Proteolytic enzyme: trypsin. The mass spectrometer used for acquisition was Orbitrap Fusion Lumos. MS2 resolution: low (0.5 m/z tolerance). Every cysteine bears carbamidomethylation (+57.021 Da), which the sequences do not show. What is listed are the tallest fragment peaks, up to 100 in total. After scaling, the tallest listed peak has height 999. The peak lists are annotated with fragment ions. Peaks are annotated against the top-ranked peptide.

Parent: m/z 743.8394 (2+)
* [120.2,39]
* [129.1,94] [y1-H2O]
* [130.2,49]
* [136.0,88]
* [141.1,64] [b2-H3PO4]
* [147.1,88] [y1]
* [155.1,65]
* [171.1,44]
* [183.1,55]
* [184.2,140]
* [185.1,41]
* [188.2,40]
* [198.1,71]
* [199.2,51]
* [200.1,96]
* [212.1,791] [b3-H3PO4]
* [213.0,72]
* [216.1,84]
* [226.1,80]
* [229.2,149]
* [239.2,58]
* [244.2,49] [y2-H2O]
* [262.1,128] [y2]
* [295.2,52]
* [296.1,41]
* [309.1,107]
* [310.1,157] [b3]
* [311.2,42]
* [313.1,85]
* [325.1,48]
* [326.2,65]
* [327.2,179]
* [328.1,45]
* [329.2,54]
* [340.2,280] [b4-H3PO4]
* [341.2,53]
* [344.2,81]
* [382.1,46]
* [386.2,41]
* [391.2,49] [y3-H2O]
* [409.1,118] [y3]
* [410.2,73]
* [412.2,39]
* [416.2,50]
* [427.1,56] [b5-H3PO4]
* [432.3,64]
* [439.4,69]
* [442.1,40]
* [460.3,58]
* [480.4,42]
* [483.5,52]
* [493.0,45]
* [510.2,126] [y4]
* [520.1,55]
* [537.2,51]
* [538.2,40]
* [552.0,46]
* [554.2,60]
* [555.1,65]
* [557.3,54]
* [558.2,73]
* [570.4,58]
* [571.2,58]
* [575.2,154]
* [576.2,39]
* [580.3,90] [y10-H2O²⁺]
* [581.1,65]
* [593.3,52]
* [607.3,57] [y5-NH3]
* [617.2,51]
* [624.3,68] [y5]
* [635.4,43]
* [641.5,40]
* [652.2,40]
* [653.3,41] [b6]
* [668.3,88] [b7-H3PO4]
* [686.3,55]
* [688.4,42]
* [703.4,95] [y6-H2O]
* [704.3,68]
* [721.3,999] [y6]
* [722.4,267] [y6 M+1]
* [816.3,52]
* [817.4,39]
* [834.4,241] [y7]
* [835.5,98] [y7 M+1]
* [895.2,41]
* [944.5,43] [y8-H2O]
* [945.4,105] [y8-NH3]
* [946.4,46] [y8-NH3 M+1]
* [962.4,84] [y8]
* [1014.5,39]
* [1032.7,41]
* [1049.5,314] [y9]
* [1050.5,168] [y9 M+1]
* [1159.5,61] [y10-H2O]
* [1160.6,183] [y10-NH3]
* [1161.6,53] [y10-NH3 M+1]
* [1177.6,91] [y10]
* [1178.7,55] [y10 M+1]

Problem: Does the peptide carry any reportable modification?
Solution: Yes, phosphorylation on S1.

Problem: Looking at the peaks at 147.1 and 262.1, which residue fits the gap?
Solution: The gap equals 115.0 and corresponds to aspartate (D), which has a residue mass of 115.0.

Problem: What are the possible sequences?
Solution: S(ph)AAQSQLPNTFDK (0.99)

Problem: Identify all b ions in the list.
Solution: b3 and b6.

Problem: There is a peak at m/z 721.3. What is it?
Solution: Ion: y6. m/z: 721.3. Corresponds to the last 6 residues (PNTFDK), charge 1+.

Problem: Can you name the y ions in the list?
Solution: y1, y2, y3, y4, y5, y6, y7, y8, y9 and y10.

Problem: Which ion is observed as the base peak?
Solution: The peak at m/z 721.3 comes from y6, that is, the last 6 residues (PNTFDK), charge 1+.